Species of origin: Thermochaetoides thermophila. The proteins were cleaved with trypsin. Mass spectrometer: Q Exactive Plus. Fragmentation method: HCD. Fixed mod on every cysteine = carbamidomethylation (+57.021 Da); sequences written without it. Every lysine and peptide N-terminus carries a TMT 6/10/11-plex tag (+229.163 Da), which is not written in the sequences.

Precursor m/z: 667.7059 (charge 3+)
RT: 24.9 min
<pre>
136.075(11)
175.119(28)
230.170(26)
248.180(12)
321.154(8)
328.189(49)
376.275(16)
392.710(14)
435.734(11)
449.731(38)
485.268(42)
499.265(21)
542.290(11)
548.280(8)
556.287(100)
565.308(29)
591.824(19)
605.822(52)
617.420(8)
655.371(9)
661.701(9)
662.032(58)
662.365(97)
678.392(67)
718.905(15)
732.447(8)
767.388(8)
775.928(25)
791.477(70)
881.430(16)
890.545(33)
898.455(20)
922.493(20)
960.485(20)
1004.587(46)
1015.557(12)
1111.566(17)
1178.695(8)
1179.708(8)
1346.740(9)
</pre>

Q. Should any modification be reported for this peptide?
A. No, there is none to report.

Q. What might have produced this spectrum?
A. RPGDENVNVIINLYR, 0.99

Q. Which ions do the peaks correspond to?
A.
mz,ion
136.075,Imm-Y
175.119,y1
230.170,cleaved tag
321.154,y2-NH3
328.189,b4²⁺
392.710,b5²⁺
449.731,b6²⁺
499.265,b7²⁺
548.280,y4-NH3
556.287,b8²⁺
565.308,y4
605.822,b9²⁺
655.371,b4
661.701,precursor-H2O³⁺
662.032,precursor-NH3³⁺
662.365,b10²⁺
678.392,y5
718.905,b11²⁺
767.388,b5-NH3
775.928,b12²⁺
791.477,y6
881.430,b6-NH3
890.545,y7
898.455,b6
1004.587,y8
1111.566,b8
1346.740,y11